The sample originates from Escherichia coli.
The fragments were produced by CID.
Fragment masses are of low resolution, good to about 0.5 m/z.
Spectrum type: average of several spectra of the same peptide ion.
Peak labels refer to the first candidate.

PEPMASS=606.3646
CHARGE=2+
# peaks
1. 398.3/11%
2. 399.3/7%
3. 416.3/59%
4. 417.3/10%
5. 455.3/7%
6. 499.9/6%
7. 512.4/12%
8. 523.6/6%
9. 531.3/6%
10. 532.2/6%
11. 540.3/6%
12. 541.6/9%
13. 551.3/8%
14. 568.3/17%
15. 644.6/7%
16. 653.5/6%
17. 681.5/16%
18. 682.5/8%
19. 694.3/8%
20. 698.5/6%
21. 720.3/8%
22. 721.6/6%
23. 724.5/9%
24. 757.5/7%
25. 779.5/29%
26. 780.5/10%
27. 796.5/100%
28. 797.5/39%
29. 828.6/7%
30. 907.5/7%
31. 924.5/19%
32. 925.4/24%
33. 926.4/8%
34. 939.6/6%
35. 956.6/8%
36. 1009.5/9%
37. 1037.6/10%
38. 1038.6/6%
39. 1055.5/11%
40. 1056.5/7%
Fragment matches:
y3-H2O: 398.3
y3: 416.3
y3 isotope: 417.3
b4: 455.3
y4: 531.3
a5: 540.3
b5-NH3: 551.3
b5: 568.3
a6: 653.5
b6: 681.5
b6 isotope: 682.5
y6: 757.5
b7-NH3: 779.5
b7-NH3 isotope: 780.5
b7: 796.5
b7 isotope: 797.5
y7: 828.6
b8-NH3: 907.5
b8: 924.5
y8-NH3: 939.6
y8: 956.6
b9: 1037.6
y9: 1055.5
y9 isotope: 1056.5
Interpretation: RVQALLDQLR, confident, 99%
Modified residues: none
Molecular formula: C52H94N18O15
Matched intensity: 75%
Bond coverage: 9 of 9
Taxon: Escherichia coli
Residues the ladder does not order: none